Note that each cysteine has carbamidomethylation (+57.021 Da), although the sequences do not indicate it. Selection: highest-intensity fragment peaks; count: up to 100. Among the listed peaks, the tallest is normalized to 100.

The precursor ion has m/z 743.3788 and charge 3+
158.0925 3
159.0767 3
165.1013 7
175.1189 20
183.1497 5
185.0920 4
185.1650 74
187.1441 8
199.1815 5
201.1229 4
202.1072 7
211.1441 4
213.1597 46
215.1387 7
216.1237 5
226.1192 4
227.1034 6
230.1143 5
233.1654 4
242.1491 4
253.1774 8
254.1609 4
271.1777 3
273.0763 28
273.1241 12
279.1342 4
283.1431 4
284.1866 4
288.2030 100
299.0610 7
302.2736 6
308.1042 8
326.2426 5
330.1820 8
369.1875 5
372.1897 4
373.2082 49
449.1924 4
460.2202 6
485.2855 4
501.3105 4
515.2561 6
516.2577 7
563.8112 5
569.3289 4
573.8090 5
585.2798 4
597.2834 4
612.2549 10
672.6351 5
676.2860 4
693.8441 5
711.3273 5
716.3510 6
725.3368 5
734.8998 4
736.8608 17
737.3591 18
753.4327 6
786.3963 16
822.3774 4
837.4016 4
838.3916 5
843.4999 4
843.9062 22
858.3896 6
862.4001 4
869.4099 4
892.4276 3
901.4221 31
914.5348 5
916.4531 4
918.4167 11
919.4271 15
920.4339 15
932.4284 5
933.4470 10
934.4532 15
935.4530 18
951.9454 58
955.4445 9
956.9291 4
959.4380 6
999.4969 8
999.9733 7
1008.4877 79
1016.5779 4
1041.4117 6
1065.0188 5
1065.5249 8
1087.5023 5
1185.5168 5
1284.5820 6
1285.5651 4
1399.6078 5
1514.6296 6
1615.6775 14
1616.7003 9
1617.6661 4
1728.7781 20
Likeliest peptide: VILTDDVSGTGYRGEYVDIR (90%)
Modifications: none | Bonds covered: 8 of 19 | Organism: Ectocarpus siliculosus | Order taken from the database: V1-I2, S8-D18
Marked peaks: 158.0925 [y1-NH3], 159.0767 [internal GT], 175.1189 [y1], 185.1650 [a2], 187.1441 [internal LT-CO], 213.1597 [b2], 215.1387 [internal LT], 271.1777 [y2-NH3], 288.2030 [y2], 326.2426 [b3], 736.8608 [y13(2+)], 737.3591 [y13(2+) 13C], 786.3963 [y14(2+)], 843.9062 [y15(2+)], 901.4221 [y16(2+)], 951.9454 [y17(2+)], 999.9733 [y18-NH3(2+)], 1008.4877 [y18(2+)]

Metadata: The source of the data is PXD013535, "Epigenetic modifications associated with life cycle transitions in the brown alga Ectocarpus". Sampled organism(s): Ectocarpus siliculosus. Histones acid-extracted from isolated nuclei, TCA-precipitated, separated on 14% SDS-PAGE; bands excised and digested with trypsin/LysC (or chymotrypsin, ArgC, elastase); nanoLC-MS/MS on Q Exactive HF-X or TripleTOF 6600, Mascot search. Experimental condition: strain: Ec32; material: histones from isolated nuclei; extract: acid-extracted histones, SDS-PAGE gel band, protease digest. The enzyme used for digestion was trypsin. Acquisition details: instrument Q Exactive HF-X, fragmentation HCD.